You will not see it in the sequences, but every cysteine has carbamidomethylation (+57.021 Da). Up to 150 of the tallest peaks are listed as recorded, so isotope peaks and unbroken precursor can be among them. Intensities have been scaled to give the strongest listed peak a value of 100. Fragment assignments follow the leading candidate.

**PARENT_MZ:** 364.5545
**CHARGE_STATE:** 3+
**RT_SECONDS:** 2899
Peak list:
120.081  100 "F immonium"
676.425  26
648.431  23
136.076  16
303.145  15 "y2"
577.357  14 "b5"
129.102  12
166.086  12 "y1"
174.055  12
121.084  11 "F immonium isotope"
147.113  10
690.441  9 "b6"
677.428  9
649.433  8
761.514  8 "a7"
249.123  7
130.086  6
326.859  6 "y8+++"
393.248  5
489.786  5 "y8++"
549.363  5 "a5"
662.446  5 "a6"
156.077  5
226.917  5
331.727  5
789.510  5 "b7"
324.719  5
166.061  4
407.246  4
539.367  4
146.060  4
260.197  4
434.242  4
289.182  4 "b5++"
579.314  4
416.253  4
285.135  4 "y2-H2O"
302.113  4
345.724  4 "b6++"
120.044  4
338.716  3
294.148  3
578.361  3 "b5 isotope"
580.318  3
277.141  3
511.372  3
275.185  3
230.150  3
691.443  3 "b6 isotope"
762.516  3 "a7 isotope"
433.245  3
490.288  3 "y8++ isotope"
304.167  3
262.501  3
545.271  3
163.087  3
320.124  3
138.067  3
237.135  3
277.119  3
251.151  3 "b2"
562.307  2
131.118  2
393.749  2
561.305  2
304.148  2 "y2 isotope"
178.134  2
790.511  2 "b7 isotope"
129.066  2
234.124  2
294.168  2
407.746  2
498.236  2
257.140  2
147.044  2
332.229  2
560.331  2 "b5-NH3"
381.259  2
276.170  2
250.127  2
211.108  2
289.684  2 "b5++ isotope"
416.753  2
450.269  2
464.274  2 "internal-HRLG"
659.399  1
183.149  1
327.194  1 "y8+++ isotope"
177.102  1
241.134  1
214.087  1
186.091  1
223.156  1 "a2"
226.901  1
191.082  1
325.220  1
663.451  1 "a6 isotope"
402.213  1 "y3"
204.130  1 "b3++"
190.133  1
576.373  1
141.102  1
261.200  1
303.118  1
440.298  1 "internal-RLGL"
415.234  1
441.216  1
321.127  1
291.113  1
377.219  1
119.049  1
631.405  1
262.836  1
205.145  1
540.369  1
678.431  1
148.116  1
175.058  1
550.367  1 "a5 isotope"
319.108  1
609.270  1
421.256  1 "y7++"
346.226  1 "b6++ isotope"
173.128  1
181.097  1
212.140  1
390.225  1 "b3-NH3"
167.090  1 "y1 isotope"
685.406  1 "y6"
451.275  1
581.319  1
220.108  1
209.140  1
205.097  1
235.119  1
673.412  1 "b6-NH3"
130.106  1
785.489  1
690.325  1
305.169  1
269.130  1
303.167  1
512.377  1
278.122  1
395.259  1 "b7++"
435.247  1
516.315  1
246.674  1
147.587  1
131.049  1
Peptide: LHRLGLVHF
Confidence in the match: 99%
Mods: none; Elemental formula: C52H82N16O10; Mass error: +1.5 ppm; Bond coverage: 7 of 8; Specificity: one end was not made by the enzyme; Order not shown by the fragments: L4-G5

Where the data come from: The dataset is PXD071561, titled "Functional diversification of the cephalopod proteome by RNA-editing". The sample was obtained from Doryteuthis pealeii. The study examines how extensive ADAR-mediated RNA editing in the squid Doryteuthis pealeii diversifies its proteome. Recoded peptides were measured by quantitative proteomics, together with acetylation, ADP-ribosylation and ubiquitin enrichments and matching abundance runs, to assess effects on protein stability, localization, modifications and activity. The protein sample was treated with trypsin for digestion. Measured on Orbitrap Exploris 480 (HCD).